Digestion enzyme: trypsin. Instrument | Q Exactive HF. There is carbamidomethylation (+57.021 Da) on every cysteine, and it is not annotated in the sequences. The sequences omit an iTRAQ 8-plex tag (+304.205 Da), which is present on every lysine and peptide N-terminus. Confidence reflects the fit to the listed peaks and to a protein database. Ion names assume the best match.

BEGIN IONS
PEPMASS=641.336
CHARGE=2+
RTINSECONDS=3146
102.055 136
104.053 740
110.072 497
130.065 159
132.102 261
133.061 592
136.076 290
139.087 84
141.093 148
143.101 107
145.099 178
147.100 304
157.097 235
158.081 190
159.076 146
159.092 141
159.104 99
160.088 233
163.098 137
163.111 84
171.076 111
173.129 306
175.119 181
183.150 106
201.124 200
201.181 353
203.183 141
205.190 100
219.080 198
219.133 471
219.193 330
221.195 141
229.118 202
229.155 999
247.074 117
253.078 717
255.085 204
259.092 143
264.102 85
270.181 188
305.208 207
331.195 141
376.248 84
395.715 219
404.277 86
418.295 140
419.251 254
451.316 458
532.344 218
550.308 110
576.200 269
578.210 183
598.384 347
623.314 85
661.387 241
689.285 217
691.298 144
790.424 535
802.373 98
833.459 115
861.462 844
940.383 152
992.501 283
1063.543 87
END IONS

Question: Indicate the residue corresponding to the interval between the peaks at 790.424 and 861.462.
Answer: Observed difference: 71.038. Matching residue: alanine (A). Residue mass: 71.037.

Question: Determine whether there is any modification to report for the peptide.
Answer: None to report.

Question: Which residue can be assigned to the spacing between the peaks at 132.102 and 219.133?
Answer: The separation is 87.031, consistent with serine (S) at residue mass 87.032.

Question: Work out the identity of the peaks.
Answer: 132.102 (y1), 219.133 (y2), 419.251 (b1), 532.344 (b2), 661.387 (b3), 790.424 (b4), 861.462 (b5), 992.501 (b6), 1063.543 (b7), 201.124 (y2-H2O), 102.055 (imm(E)), 104.053 (imm(M))

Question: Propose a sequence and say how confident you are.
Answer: NLEEAMASI (99%)

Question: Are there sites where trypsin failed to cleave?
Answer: There are none.